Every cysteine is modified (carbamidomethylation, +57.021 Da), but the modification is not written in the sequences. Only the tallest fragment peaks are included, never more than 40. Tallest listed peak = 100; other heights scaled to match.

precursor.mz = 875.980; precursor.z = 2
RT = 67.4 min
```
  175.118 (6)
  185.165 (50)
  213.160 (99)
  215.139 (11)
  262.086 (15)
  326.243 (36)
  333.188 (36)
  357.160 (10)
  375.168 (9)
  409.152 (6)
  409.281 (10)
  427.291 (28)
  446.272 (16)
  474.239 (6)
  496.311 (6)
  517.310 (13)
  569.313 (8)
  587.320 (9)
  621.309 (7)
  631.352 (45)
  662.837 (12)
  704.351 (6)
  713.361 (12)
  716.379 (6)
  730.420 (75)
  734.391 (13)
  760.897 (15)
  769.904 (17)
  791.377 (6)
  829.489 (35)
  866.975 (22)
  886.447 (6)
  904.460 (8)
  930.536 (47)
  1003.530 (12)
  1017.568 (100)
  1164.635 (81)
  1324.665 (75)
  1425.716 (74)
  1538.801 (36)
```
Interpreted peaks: 175.118 = y1, 185.165 = a2, 213.160 = b2, 215.139 = internal LT, 262.086 = internal TC, 326.243 = b3, 333.188 = y3, 357.160 = internal LTC-H2O, 375.168 = internal LTC, 409.152 = internal TCF, 409.281 = b4-H2O, 427.291 = b4, 446.272 = y4, 517.310 = y5, 569.313 = b5-H2O, 587.320 = b5, 631.352 = y6, 662.837 = y12++, 704.351 = y13-H2O++, 713.361 = y13++, 716.379 = b6-H2O, 730.420 = y7, 734.391 = b6, 760.897 = y14-H2O++, 769.904 = y14++, 829.489 = y8, 866.975 = precursor-H2O++, 904.460 = b8-H2O, 930.536 = y9, 1003.530 = b9-H2O, 1017.568 = y10, 1164.635 = y11, 1324.665 = y12, 1425.716 = y13, 1538.801 = y14
Match: VILTCFSTVVNALGTR, probability 99%
Mods: only the fixed ones; Calculated mass: 1749.9447 Da; Intensity explained: 97%; Cleavages seen: 13 of 15; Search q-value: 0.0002; Protein match: U2 snRNP component prp10 (prp10, Q10178); Location: 810-825; Precursor neutral mass: 1749.945 Da

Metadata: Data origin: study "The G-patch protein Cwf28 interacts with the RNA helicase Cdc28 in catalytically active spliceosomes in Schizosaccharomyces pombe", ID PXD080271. The sample comes from Schizosaccharomyces pombe. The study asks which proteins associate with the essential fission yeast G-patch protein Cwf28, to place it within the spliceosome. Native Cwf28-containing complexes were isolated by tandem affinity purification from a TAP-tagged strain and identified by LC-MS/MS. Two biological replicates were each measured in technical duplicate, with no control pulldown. Sample conditions: strain: h- cwf28-TAP::KanMX4; genotype: Cwf28 C-terminally TAP-tagged; material: tandem affinity purification eluate from cells; treatment: bait: Cwf28-TAP; medium: YE + 5S, 32 °C; extract: tandem affinity purification, tryptic digest. Digestion protease: trypsin. The measurements used LTQ Orbitrap Elite as the mass spectrometer and HCD for fragmentation.